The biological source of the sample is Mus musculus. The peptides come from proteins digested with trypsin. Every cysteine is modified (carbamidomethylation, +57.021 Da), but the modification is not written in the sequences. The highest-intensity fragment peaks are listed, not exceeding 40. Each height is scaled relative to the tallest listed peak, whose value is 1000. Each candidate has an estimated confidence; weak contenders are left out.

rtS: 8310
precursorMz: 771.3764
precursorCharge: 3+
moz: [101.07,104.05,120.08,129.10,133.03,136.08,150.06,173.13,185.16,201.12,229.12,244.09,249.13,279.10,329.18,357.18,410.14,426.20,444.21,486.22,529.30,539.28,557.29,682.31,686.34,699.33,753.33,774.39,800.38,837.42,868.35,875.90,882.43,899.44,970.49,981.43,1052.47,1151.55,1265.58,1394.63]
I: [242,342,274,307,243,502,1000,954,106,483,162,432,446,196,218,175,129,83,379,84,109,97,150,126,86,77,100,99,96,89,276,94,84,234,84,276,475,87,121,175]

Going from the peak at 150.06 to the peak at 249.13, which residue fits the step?
The interval measures 99.07 and matches valine (V), residue mass 99.07.

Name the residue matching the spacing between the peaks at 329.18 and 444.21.
Taking the difference yields 115.03, in agreement with aspartate (D), residue mass 115.03.

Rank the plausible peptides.
SIQDIENVALKSENMYDLVM
How sure: near certain

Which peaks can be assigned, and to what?
150.06 y1, 249.13 y2, 201.12 b2, 329.18 b3, 444.21 b4, 557.29 b5, 686.34 b6, 800.38 b7, 899.44 b8, 970.49 b9, 753.33 y6-H2O, 426.20 b4-H2O, 539.28 b5-H2O, 173.13 a2, 529.30 a5, 229.12 internal-DI, 244.09 internal-QD, 279.10 internal-YD, 357.18 internal-IQD, 410.14 internal-MYD, 486.22 internal-QDIE, 101.07 imm(Q), 104.05 imm(M), 136.08 imm(Y)

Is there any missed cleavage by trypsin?
1, namely after K11.

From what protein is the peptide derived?
Calcitonin gene-related peptide type 1 receptor (Calcrl, Q9R1W5), residues 444 to 463.